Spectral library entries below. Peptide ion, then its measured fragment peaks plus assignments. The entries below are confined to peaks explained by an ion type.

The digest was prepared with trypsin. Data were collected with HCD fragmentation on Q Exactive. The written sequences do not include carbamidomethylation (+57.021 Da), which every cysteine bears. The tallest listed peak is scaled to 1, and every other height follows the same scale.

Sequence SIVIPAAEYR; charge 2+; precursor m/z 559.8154
136.076: 0.79 = immonium Y
169.097: 0.05 = PA internal
173.128: 0.58 = a2
175.119: 0.15 = y1
185.165: 0.14 = IV-CO internal
201.123: 0.88 = b2
213.159: 0.06 = IV internal
300.191: 0.50 = b3
320.171: 0.05 = y2-H2O
338.181: 0.20 = y2
353.679: 0.16 = y6++
369.176: 0.08 = PAAE internal
538.262: 0.06 = y4
609.296: 0.08 = y5
689.322: 0.07 = y6-NH3
706.350: 1.00 = y6
819.437: 0.15 = y7
918.502: 0.22 = y8
Conf.: 99%

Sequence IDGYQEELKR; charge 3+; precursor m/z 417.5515
136.075: 1.00 = immonium Y
158.092: 0.08 = y1-NH3
175.119: 0.62 = y1
201.123: 0.12 = a2
229.119: 0.07 = b2
303.211: 0.08 = y2
392.718: 0.12 = y6-H2O++
393.212: 0.14 = y6-NH3++
483.256: 0.08 = y7++
511.766: 0.10 = y8++
545.339: 0.18 = y4
674.380: 0.40 = y5
785.415: 0.16 = y6-NH3
802.441: 0.30 = y6
Conf.: 99%

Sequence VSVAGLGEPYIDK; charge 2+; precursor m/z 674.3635
129.102: 0.06 = y1-H2O
143.118: 0.13 = VA-CO internal
147.113: 0.07 = y1
159.112: 0.27 = a2
169.097: 0.11 = b2-H2O
171.112: 0.15 = VA internal
187.107: 0.49 = b2
228.134: 0.13 = VAG internal
233.128: 0.07 = PY-CO internal
242.149: 0.07 = AGL internal
258.145: 0.11 = SVA internal
261.122: 0.23 = PY internal
262.140: 0.23 = y2
268.165: 0.61 = b3-H2O
284.124: 0.05 = GEP internal
286.175: 0.18 = b3
315.164: 0.06 = SVAG internal
339.202: 0.04 = b4-H2O
357.211: 0.05 = b4
374.206: 0.15 = PYI internal
375.222: 0.18 = y3
447.186: 0.05 = GEPY internal
489.234: 0.26 = PYID internal
635.339: 1.00 = y5
746.368: 0.05 = y6-H2O
764.379: 0.05 = y6
821.402: 0.51 = y7
934.490: 0.12 = y8
991.506: 0.54 = y9
1062.544: 0.45 = y10
1161.607: 0.05 = y11
1248.630: 0.06 = y12
Conf.: 99%

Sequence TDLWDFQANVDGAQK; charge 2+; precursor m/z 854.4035
120.080: 0.21 = immonium F
129.102: 0.18 = y1-H2O
130.086: 0.14 = y1-NH3
147.113: 0.22 = y1
159.091: 1.00 = immonium W
189.085: 0.08 = a2
217.082: 0.64 = b2
257.160: 0.11 = y2-H2O
258.142: 0.13 = y2-NH3
275.172: 0.08 = y2
302.113: 0.16 = WD internal
330.164: 0.43 = b3
403.228: 0.53 = y4
415.197: 0.26 = DLW internal
516.243: 0.10 = b4
518.255: 0.39 = y5
613.255: 0.09 = b5-H2O
617.323: 0.16 = y6
731.360: 0.30 = y7
785.368: 0.10 = y8-NH3
802.401: 0.39 = y8
913.429: 0.23 = y9-NH3
930.458: 0.18 = y9
1077.532: 0.35 = y10
1175.514: 0.09 = y11-NH3
1192.558: 0.41 = y11
Conf.: 99%

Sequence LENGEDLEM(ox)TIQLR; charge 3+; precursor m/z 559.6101
172.071: 0.19 = NG internal
175.118: 0.97 = y1
215.138: 1.00 = a2
243.133: 0.54 = b2
271.175: 0.19 = y2-NH3
288.202: 0.70 = y2
301.114: 0.23 = ENG internal
302.097: 0.16 = GED internal
399.234: 0.18 = y3-NH3
416.141: 0.29 = NGED internal
416.260: 0.99 = y3
529.345: 0.70 = y4
630.392: 0.94 = y5
658.263: 0.40 = b6
759.415: 0.17 = y6-H2O
777.430: 0.34 = y6
842.472: 0.33 = y7-CH4SO
888.456: 0.22 = y7-H2O
906.468: 0.16 = y7
Conf.: 99%